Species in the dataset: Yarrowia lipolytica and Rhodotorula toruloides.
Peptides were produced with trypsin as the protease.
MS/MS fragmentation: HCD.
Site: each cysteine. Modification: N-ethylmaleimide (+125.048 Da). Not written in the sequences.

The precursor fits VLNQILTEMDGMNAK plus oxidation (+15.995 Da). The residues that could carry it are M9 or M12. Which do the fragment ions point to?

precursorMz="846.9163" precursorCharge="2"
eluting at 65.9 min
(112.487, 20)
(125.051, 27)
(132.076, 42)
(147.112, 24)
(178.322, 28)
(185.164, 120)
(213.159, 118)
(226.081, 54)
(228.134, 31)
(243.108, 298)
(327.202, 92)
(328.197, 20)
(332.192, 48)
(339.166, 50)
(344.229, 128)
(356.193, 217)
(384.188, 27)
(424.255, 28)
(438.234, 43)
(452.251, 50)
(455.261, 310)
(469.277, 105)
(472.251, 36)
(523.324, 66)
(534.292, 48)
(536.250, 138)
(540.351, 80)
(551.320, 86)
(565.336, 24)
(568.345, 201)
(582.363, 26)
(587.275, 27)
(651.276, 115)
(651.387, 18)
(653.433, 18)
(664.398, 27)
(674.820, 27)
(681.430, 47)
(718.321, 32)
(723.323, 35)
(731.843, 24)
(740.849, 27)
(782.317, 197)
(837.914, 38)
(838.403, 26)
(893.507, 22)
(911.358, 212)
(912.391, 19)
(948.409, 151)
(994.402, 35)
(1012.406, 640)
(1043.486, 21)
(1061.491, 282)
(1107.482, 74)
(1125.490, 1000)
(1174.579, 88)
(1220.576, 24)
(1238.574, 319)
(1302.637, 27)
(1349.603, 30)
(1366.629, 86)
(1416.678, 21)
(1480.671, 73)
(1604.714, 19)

y5 at 536.250 and y6 at 651.276 will fit M12 but will not fit M9. Result: site M12, VLNQILTEMDGM(ox)NAK.

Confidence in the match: confident
Assigned peaks:
147.112 → y1
185.164 → a2
213.159 → b2
228.134 → internal LN
243.108 → internal NQ
327.202 → b3
332.192 → y3
356.193 → internal LNQ
438.234 → b4-NH3
455.261 → b4
469.277 → internal LNQI
472.251 → y5-CH4SO
536.250 → y5
540.351 → a5
551.320 → b5-NH3
568.345 → b5
587.275 → y6-CH4SO
651.276 → y6
653.433 → a6
664.398 → b6-NH3
674.820 → y12-H2O++
681.430 → b6
718.321 → y7-CH4SO
731.843 → y13-H2O++
782.317 → y7
837.914 → prec-H2O++
838.403 → prec-NH3++
893.507 → b8-H2O
911.358 → y8
948.409 → y9-CH4SO
994.402 → y9-H2O
1012.406 → y9
1061.491 → y10-CH4SO
1107.482 → y10-H2O
1125.490 → y10
1174.579 → y11-CH4SO
1238.574 → y11
1302.637 → y12-CH4SO
1349.603 → y12-NH3
1366.629 → y12
1416.678 → y13-CH4SO
1480.671 → y13